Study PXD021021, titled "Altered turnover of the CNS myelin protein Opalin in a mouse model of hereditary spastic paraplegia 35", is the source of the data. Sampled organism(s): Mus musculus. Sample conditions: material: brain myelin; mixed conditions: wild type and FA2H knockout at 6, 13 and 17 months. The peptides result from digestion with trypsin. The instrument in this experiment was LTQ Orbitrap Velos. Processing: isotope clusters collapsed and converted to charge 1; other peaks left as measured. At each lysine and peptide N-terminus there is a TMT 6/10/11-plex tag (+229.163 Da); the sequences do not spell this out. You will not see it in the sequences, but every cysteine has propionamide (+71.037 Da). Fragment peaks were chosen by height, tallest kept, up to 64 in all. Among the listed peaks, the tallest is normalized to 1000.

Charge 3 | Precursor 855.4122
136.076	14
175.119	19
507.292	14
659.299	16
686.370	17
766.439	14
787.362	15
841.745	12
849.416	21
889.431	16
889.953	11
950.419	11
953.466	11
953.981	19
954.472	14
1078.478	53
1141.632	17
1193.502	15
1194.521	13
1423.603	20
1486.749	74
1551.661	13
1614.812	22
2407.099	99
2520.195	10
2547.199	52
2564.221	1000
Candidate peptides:
1) TQRPAMVQTEDQYQFCYR	very likely, 90%
Monoisotopic mass: 2563.2151 Da
Precursor mass error: -0.1 ppm
Bonds covered: 8 of 17
Precursor neutral mass: 2563.215 Da
Fragment assignments:
175.119 y1
659.299 y4
787.362 y5
950.419 y6
1078.478 y7
1193.502 y8
1423.603 y10
1551.661 y11
507.292 b7(2+)
1141.632 b8
686.370 b10(2+)
1486.749 b11
1614.812 b12
889.431 b13(2+)
953.466 b14(2+)
766.439 b5-NH3
849.416 precursor-H2O(3+)
2564.221 precursor
136.076 immonium Y